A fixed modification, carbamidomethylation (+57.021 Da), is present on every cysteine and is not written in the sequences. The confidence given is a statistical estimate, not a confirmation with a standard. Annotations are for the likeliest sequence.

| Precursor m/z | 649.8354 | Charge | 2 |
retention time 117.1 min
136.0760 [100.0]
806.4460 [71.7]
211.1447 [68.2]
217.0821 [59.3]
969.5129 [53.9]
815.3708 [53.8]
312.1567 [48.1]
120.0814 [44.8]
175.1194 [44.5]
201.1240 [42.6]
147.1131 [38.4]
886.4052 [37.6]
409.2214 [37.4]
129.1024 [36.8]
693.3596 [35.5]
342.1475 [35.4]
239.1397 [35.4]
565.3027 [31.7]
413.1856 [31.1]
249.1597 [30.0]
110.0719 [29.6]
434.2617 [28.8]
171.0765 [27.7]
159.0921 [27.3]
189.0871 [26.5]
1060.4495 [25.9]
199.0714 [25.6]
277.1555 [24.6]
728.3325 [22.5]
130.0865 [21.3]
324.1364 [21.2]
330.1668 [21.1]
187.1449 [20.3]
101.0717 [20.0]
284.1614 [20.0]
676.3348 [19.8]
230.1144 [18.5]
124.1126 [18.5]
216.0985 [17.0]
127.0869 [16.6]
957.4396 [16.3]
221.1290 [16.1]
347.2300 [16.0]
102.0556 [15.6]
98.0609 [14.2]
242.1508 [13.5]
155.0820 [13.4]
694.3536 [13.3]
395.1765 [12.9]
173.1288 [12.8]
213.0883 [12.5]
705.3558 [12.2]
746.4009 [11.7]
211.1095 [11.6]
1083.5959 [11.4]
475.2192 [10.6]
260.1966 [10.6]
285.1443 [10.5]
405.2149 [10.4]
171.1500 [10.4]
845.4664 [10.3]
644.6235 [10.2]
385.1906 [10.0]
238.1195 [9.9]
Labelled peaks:
  147.1131 y1 +K
  260.1966 y2 +L
  347.2300 y3 +S
  434.2617 y4 +S
  565.3027 y5 +M
  693.3596 y6 +Q
  806.4460 y7 +L
  969.5129 y8 +Y
  217.0821 b2 +N[Deamidated]T
  330.1668 b3 +L
  129.1024 y1-H2O
  130.0865 y1-NH3
  676.3348 y6-NH3
  199.0714 b2-H2O
  312.1567 b3-H2O
  475.2192 b4-H2O
  189.0871 a2
  405.2149 internal YLQ
  101.0717 imm. Q
  136.0760 imm. Y
Peptide matches: {"N[Deamidated]TLYLQMSSLK": "high"}
Modified residues: deamidation on N1; Molecular formula: C57H95N13O19S; Precursor mass error: -2.0 ppm; Share of listed intensity explained: 41%; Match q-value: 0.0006; Neutral mass: 1297.656 Da; Residues whose order the peaks leave open: N1-T2

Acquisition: The sample was digested using trypsin. Mass spectrometer: Q Exactive HF. Fragmentation method: HCD.